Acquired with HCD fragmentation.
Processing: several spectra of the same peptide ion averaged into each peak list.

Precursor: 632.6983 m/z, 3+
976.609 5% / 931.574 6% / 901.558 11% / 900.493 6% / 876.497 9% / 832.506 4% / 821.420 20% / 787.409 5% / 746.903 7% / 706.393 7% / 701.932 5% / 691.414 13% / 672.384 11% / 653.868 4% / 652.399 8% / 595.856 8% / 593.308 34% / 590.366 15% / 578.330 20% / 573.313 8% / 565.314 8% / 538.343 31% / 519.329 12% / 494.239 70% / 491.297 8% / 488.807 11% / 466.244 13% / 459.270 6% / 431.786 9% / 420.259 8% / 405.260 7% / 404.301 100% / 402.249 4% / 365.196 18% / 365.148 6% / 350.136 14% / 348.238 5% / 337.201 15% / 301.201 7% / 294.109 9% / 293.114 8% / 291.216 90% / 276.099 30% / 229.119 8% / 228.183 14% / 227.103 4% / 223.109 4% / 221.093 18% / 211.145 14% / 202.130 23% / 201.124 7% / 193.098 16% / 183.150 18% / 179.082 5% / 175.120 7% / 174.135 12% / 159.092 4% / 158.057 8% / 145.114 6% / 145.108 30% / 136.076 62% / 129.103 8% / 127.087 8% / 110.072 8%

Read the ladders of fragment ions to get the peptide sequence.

The neutral mass of the precursor (m/z 632.6983, 3+) is 1895.073 Da.

y series read C-terminus first; origin at water plus a proton (19.018):
y1 291.216: +272.198 = K(+144.10)
y2 404.301: +113.085 = L/I
y3 519.329: +115.028 = D
y4 590.366: +71.037 = A
y6 976.609: +386.243 = a gap that could be K(+144.10) + N
Interval from the last y ion to the full peptide (MH+): 919.47 = an open gap

b series | from N-terminus | start H+ (1.007):
b1 202.130: +201.123 = G with the terminal +144.10
b2 365.196: +163.066 = Y
b3 494.239: +129.043 = E
b4 593.308: +99.069 = V
b5 706.393: +113.085 = L/I
b6 821.420: +115.027 = D

The complement of y 976.609 lies 99.06 from b 821.420: V

So far the sequence reads (+144.10)-GYEVLDV{386.243}ADLK(+144.10), with masses in place of the unread parts. Read L as L or I.

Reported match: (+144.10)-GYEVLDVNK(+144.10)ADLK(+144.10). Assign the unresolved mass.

- NK(+144.10): calculated 386.240, observed 386.243
The whole peptide comes to 1895.073 Da, against 1895.073 measured.

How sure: 0.99
Peaks accounted for:
* 136.076 = Imm-Y
* 145.108 = tag ion
* 174.135 = a1
* 201.124 = int(EV-28)
* 202.130 = b1
* 229.119 = int(EV)
* 291.216 = y1
* 293.114 = int(YE)
* 337.201 = a2
* 365.196 = b2
* 404.301 = y2
* 431.786 = y5^2
* 459.270 = int(K(+144.10)AD)
* 466.244 = a3
* 488.807 = y6^2
* 494.239 = b3
* 519.329 = y3
* 538.343 = y7^2
* 565.314 = a4
* 573.313 = int(NK(+144.10)AD)
* 590.366 = y4
* 593.308 = b4
* 595.856 = y8^2
* 652.399 = y9^2
* 653.868 = b9^2
* 701.932 = y10^2
* 706.393 = b5
* 746.903 = b11^2
* 821.420 = b6
* 976.609 = y6